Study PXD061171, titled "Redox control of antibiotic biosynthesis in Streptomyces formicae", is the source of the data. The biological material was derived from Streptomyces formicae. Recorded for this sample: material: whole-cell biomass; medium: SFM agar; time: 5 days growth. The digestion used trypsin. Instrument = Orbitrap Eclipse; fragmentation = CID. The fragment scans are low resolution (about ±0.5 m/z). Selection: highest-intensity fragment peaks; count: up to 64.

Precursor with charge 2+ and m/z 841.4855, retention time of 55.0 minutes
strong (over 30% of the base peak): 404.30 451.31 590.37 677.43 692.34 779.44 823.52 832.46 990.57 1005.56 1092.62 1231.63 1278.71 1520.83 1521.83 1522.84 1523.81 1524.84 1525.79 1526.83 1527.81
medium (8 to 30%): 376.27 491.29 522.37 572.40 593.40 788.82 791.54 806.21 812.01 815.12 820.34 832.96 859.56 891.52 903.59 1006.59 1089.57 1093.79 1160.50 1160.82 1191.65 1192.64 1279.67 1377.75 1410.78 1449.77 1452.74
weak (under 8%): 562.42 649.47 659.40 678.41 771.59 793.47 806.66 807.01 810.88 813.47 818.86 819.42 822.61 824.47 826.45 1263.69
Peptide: (+304.21)-VSVSPEGEAAK(+304.21) - 0.99
Error: +1.2 ppm | Bond coverage: 8 of 10 | Neutral mass: 1680.956 Da | Order not shown by the fragments: P5-E6, G7-E8
Peaks accounted for:
ion	m/z
a1	376.27
b1	404.30
y1	451.31
b2	491.29
y2	522.37
a3	562.42
b3-H2O	572.40
b3	590.37
y3	593.40
a4	649.47
b4-H2O	659.40
b4	677.43
b4 isotope	678.41
y5	779.44
precursor-H2O^2+	832.46
y6-NH3	891.52
b6	903.59
y7	1005.56
y7 isotope	1006.59
b8	1089.57
y8	1092.62
y8 isotope	1093.79
b9	1160.50
y9	1191.65
y9 isotope	1192.64
b10	1231.63
y10	1278.71
y10 isotope	1279.67